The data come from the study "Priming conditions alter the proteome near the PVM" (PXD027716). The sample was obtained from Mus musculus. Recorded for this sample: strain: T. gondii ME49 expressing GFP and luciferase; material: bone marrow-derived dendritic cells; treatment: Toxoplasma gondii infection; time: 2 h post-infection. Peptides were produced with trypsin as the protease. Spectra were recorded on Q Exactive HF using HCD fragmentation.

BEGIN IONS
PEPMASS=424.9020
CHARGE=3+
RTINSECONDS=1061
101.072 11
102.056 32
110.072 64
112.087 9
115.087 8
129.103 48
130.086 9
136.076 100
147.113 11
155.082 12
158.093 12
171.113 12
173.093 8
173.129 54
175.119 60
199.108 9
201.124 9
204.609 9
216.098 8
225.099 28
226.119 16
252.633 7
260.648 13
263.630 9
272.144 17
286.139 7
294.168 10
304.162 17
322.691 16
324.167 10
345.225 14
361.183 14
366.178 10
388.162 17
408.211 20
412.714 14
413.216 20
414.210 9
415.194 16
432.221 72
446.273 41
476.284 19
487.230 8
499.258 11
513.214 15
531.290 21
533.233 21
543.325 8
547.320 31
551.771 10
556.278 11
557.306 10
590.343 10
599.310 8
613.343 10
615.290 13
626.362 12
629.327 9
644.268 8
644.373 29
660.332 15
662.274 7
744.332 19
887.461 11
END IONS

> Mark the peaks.
mz,ion
112.087,immonium R-NH3
158.093,y1-NH3
175.119,y1
216.098,b2
286.139,int PST
322.691,y6++
345.225,y3
446.273,y4
547.320,y5
626.362,y6-H2O
629.327,b6
644.373,y6

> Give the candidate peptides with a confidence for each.
- TNKPSTPTTAVR, very high, 99%
Apparently also in the isolation window: YSHVQEVQER, charge 3, m/z 425.54; its peaks: y2 304.162, b3 388.162, y3 432.221, b4 487.230, y4 531.290, b5 615.290, y5 660.332, b6 744.332, y7 887.461